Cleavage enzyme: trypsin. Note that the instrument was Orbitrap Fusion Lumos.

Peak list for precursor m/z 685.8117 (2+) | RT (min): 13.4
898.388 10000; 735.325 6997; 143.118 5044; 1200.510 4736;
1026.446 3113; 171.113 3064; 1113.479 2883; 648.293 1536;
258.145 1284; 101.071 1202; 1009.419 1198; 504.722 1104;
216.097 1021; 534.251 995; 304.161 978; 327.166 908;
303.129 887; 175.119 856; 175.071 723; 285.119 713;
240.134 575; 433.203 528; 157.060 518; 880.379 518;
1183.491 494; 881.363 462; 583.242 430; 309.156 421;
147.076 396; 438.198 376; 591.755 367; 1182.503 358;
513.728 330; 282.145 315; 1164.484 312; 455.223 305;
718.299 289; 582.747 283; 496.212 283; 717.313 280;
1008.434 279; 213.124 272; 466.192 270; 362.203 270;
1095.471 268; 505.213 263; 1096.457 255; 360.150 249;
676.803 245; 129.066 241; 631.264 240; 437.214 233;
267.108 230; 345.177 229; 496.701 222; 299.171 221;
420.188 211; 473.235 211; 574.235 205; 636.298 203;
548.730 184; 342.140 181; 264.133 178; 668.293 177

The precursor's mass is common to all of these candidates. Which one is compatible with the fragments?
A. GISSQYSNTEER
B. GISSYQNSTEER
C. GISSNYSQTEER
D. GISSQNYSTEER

Answer: A

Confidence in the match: very strong
Ions assigned: y1 +R (175.119) | y2 +E (304.161) | y3 +E (433.203) | y4 +T (534.251) | y5 +N (648.293) | y6 +S (735.325) | y7 +Y (898.388) | y8 +Q (1026.446) | y8++ (513.728) | y9 +S (1113.479) | y10 +S (1200.510) | b2 +GI (171.113) | b3 +S (258.145) | b4 +S (345.177) | b5 +Q (473.235) | b6 +Y (636.298) | y5-NH3 (631.264) | y6-H2O (717.313) | y6-NH3 (718.299) | y7-H2O (880.379) | y7-NH3 (881.363) | y8-H2O (1008.434) | y8-NH3 (1009.419) | y8-H2O++ (504.722) | y8-NH3++ (505.213) | y9-H2O (1095.471) | y9-NH3 (1096.457) | y9-NH3++ (548.730) | y10-H2O (1182.503) | y10-NH3 (1183.491) | y10-H2O++ (591.755) | b3-H2O (240.134) | b4-H2O (327.166) | b5-H2O (455.223) | a2 (143.118) | precursor-H2O++ (676.803) | internal SS-CO (147.076) | internal SS-H2O (157.060) | internal SS (175.071) | internal SQ (216.097) | internal SSQ-H2O (285.119) | internal SSQ (303.129) | internal SSQY (466.192) | Imm-Q (101.071)